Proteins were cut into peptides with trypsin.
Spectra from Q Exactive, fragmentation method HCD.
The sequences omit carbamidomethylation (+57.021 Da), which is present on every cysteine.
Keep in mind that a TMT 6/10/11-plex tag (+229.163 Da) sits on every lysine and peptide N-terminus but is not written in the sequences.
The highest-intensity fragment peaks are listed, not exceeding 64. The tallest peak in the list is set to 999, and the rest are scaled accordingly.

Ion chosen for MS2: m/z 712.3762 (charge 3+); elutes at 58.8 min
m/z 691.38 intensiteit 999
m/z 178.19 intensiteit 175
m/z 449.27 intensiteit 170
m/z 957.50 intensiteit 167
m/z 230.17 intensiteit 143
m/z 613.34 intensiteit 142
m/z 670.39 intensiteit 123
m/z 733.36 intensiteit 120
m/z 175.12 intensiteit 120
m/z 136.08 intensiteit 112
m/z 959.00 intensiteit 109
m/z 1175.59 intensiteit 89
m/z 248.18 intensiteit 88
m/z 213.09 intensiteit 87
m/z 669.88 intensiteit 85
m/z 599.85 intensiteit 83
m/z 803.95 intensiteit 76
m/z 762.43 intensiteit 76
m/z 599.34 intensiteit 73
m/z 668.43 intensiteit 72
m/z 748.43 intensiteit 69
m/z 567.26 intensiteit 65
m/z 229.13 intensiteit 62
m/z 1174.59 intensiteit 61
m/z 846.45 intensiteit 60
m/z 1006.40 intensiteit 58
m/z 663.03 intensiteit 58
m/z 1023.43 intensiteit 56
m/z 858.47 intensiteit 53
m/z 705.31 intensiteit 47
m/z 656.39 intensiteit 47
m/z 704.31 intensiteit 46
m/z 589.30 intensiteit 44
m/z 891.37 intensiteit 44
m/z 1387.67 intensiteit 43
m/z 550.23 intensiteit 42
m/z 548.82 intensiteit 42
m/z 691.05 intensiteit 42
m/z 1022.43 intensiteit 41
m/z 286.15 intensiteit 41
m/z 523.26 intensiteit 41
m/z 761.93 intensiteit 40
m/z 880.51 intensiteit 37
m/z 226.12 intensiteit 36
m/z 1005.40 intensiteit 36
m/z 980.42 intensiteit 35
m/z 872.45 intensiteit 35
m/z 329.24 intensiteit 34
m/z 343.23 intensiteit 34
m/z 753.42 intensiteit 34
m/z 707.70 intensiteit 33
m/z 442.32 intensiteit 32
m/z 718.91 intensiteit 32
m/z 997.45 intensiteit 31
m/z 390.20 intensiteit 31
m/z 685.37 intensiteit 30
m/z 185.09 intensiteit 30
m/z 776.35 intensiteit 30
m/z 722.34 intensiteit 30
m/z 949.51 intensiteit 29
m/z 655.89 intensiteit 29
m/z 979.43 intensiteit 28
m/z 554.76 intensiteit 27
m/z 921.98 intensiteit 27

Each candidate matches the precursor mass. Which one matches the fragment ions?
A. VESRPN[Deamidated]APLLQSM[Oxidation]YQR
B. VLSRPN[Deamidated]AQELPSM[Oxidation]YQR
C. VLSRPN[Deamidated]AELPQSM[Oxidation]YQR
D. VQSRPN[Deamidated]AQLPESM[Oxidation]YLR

Candidate B, VLSRPN[Deamidated]AQELPSM[Oxidation]YQR. Series b and y, matched ions: 3 for A, 9 for B, 6 for C and 2 for D.

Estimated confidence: very likely, 90%
Fragment annotation:
m/z 175.12: y1
m/z 329.24: b1
m/z 442.32: b2
m/z 343.23: b4 2+
m/z 449.27: b6 2+
m/z 548.82: b8 2+
m/z 613.34: b9 2+
m/z 669.88: b10 2+
m/z 761.93: b12 2+
m/z 286.15: y2-NH3
m/z 733.36: y6-CH4SO
m/z 846.45: y7-CH4SO
m/z 1174.59: y10-CH4SO
m/z 668.43: b4-NH3
m/z 880.51: b6-NH3
m/z 753.42: b12-NH3 2+
m/z 691.05: prec-CH4SO 3+
m/z 136.08: imm(Y)
m/z 230.17: whole tag
m/z 670.39: b10 2+ 13C